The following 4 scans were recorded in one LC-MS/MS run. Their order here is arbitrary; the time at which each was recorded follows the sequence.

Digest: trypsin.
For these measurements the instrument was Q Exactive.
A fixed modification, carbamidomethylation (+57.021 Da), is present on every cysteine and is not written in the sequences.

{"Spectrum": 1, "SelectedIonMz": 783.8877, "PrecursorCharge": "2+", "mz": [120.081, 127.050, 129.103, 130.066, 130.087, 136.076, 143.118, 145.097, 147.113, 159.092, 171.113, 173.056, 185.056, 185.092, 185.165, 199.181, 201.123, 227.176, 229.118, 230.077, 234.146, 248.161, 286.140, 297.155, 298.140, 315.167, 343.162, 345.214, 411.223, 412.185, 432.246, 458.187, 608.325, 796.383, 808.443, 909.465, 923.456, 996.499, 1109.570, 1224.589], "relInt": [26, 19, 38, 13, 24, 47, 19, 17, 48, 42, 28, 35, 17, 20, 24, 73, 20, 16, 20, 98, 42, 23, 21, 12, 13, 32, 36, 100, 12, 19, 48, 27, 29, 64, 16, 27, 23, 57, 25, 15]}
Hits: {"N[Deamidated]GGLDLSLGGSYSPTK": 0.98}
Peak annotations: 345.214: y3+, 230.077: b3+, 796.383: y8+, 996.499: y10+, 147.113: y1+, 432.246: y4+, 136.076: immonium Y, 129.103: y1-H2O+, 343.162: b4+, 173.056: b2+, 315.167: a4+, 171.113: GL internal, 458.187: b5+, 909.465: y9+, 130.087: y1-NH3+, 248.161: y2+, 286.140: GLD internal, 185.092: SP internal, 229.118: LD internal, 201.123: LS internal, 143.118: GL-CO internal
Recorded at 60.1 min

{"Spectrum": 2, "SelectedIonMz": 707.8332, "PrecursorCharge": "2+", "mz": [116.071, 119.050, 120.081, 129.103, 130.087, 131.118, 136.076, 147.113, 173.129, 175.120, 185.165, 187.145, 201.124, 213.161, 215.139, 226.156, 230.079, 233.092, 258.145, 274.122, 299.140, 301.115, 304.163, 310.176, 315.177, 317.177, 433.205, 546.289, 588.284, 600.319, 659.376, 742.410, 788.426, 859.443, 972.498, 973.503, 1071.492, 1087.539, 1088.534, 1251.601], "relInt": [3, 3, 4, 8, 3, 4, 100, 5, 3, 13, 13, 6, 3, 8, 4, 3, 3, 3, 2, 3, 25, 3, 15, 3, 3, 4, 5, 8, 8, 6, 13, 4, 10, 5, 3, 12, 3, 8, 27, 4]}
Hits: {"YYDNAQ[Deamidated]LLEER": 0.98}
Peak annotations: 136.076: immonium Y, 1088.534: y9+, 299.140: a2+, 304.163: y2+, 175.120: y1+, 659.376: y5+, 973.503: y8+, 788.426: y6+, 546.289: y4+, 433.205: y3+, 859.443: y7+, 1251.601: y10+, 1071.492: y9-NH3+, 301.115: DNA internal, 230.079: DN internal
Recorded at 46.1 min

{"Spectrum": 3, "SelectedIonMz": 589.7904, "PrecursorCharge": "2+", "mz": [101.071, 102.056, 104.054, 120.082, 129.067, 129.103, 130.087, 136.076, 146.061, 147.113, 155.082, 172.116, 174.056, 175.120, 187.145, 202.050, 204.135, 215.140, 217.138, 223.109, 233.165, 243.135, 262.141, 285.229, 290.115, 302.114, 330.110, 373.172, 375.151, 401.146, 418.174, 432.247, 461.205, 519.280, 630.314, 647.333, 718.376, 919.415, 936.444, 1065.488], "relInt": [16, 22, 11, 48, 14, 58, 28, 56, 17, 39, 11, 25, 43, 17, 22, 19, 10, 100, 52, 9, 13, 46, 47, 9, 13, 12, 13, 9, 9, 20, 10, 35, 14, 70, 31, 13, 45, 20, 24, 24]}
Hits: {"IEW[Dioxidation]AQSGIDK": 0.90}
Peak annotations: 215.140: a2+, 519.280: y5+, 129.103: y1-H2O+, 262.141: y2+, 243.135: b2+, 718.376: y7+, 147.113: y1+, 432.247: y4+, 630.314: y6-NH3+, 130.087: y1-NH3+, 936.444: y8+, 1065.488: y9+, 102.056: immonium E, 919.415: y8-NH3+, 101.071: immonium Q, 461.205: b3+, 290.115: W[Dioxidation]A internal, 647.333: y6+, 418.174: W[Dioxidation]AQ internal, 373.172: SGID internal
Recorded at 36.4 min

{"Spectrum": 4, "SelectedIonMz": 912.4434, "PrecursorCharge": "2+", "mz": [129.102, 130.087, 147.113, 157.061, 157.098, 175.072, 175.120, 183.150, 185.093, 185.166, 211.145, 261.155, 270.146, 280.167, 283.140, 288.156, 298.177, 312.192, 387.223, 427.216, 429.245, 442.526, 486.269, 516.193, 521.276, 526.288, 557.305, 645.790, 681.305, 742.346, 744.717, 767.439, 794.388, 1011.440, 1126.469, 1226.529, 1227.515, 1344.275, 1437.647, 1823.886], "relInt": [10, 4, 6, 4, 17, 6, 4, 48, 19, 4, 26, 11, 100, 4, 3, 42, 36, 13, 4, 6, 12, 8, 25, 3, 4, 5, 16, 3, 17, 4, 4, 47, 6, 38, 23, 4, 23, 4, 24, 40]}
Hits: {"SSLVPLTN[Deamidated]GCICCTLK": 0.99}
Peak annotations: 270.146: b3-H2O+, 183.150: PL-CO internal, 288.156: b3+, 1011.440: y8+, 211.145: PL internal, 1437.647: y12+, 1227.515: y10+, 1126.469: y9+, 681.305: y5+, 312.192: PLT internal, 129.102: y1-H2O+, 794.388: y6+, 147.113: y1+, 175.072: b2+, 427.216: PLTN[Deamidated] internal, 521.276: y4+, 387.223: b4+, 157.061: b2-H2O+, 130.087: y1-NH3+
Recorded at 58.4 min